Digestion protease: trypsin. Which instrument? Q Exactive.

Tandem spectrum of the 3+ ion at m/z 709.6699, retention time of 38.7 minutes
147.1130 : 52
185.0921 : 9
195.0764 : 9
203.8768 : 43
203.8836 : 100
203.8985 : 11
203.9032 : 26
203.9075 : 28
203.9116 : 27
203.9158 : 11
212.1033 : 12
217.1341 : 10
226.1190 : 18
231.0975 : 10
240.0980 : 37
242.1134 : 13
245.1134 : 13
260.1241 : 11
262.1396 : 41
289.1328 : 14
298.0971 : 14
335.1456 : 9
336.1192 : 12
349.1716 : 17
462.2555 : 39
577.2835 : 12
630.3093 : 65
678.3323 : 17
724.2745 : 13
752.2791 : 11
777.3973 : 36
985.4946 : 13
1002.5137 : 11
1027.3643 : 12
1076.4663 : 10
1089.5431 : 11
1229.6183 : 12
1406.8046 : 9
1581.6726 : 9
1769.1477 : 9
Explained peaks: 147.1130: y(1), 262.1396: y(2), 349.1716: y(3), 462.2555: y(4), 577.2835: y(5), 678.3323: y(6), 777.3973: y(7), 985.4946: y(9), 1229.6183: y(11), 245.1134: y(2)-NH3, 240.0980: b(2)-H2O, 752.2791: b(6)-H2O
Proposed peptide: EQSQHC[Carbamidomethyl]KPFAHVTDISDK
Assignment confidence: 0.99
Other contenders: none in contention
PTMs: carbamidomethylation on C6
Calculated monoisotopic mass: 2125.9851 Da
Explained intensity: 36%